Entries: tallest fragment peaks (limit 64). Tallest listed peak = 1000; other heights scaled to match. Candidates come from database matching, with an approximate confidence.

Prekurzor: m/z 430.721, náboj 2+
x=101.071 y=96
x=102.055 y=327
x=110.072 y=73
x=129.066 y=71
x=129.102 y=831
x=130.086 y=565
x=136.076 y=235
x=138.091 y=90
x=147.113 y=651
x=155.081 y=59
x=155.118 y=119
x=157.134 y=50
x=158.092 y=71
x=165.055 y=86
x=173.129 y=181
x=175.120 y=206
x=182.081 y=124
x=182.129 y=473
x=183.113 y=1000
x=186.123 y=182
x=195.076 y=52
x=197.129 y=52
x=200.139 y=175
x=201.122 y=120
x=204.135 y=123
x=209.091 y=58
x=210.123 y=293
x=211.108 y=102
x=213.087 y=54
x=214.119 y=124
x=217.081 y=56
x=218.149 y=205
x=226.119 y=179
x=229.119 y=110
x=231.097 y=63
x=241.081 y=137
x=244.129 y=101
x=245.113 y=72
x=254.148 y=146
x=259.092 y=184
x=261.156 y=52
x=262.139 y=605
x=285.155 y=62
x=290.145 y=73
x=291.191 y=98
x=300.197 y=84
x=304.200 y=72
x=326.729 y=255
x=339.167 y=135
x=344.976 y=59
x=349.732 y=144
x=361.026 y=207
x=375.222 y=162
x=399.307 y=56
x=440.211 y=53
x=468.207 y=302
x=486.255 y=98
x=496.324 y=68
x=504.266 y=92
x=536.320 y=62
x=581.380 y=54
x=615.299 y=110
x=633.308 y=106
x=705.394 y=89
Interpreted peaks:
y1 +K: 147.113
y2 +D: 262.139
y3 +I: 375.222
y4 +E: 504.266
y5 +E: 633.308
y1-18: 129.102
y1-17: 130.086
y2-18: 244.129
y2-17: 245.113
y4-18: 486.255
y5-18: 615.299
b2-18: 210.123
b2-17: 211.108
b3-18: 339.167
b4-18: 468.207
a1: 101.071
a2: 200.139
imm. E: 102.055
Candidate sequences:
- QVEEIDK | firm, 99%
PTMs: none
Monoisotopic mass: 859.4287 Da
Share of listed intensity explained: 44%
Bonds covered: 5 of 6
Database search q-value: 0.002
Precursor neutral mass: 859.427 Da
Residues the ladder does not order: Q1-V2

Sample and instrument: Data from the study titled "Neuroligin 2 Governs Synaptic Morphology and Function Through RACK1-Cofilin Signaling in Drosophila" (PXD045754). Taxon: Drosophila melanogaster. Recorded for this sample: extract: affinity pull-down. Proteins were cut into peptides with trypsin. Measured on Q Exactive (HCD).